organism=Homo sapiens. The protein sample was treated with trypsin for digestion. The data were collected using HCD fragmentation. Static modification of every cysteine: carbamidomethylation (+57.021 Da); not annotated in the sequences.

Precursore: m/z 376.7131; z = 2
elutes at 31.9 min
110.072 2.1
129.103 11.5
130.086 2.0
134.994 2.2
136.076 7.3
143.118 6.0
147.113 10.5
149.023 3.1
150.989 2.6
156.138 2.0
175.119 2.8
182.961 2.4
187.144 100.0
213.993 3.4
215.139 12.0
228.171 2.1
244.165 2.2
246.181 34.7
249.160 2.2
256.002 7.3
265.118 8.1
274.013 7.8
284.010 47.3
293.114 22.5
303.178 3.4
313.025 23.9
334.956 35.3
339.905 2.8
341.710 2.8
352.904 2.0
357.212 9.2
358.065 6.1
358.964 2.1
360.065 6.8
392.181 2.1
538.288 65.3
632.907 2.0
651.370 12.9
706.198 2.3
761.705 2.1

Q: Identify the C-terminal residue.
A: Lysine, symbol K.

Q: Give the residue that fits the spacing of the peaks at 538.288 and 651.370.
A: For a gap of 113.082, the match is leucine or isoleucine (L/I), with residue mass 113.084.

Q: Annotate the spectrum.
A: 147.113: y1 | 246.181: y2 | 538.288: y4 | 651.370: y5 | 215.139: b2 | 129.103: y1-18 | 130.086: y1-17 | 228.171: y2-18 | 357.212: y3-18 | 187.144: a2 | 265.118: int YE-28 | 293.114: int YE | 392.181: int YEV | 136.076: imm Y

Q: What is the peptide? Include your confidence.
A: TLYEVK
Probability correct: 95%

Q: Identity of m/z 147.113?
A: That peak, m/z 147.113, is y1: the last residue (K), charge 1+.

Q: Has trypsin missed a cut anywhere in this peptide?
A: None present.

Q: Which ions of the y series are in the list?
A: y1, y2, y4 and y5.